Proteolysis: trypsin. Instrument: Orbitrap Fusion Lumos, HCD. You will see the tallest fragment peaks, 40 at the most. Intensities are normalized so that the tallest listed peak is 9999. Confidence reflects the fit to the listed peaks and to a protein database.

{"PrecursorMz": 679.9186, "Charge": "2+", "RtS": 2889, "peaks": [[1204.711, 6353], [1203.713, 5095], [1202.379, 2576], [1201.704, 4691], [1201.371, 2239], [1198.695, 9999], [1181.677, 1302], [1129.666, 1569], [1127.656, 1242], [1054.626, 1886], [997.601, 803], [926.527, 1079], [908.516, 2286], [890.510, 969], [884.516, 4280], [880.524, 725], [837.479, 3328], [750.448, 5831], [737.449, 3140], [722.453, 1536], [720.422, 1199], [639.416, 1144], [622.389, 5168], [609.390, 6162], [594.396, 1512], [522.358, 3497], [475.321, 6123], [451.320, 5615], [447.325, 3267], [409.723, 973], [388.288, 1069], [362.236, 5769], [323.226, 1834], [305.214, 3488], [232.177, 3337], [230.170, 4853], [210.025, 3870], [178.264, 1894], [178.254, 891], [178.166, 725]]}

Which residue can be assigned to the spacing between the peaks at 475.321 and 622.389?
Observed difference: 147.068. Matching residue: phenylalanine (F). Residue mass: 147.068.

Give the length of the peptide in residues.
It contains 7 residues.

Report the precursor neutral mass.
A neutral mass of 1357.823 Da follows from (m/z − 1.00728) × 2.

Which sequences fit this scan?
1) (+304.21)-GIFQSAK(+304.21) (very strong)

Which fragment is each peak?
[(305.21, "cleaved tag"), (362.24, "b1"), (447.33, "a2"), (451.32, "y1"), (475.32, "b2"), (522.36, "y2"), (594.40, "a3"), (609.39, "y3"), (622.39, "b3"), (720.42, "y4-NH3"), (722.45, "a4"), (737.45, "y4"), (750.45, "b4"), (837.48, "b5"), (880.52, "a6"), (884.52, "y5"), (890.51, "b6-H2O"), (908.52, "b6"), (997.60, "y6")]

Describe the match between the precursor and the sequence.
Error +0.9 ppm vs. calculated m/z 679.9180.

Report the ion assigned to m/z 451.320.
That peak, m/z 451.320, is y1: the last residue (K), charge 1+.

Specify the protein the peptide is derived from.
Cytochrome c oxidase subunit 6C (Cox6c, Q9CPQ1), residues 70 to 76.

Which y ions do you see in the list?
y1, y2, y3, y4, y5 and y6.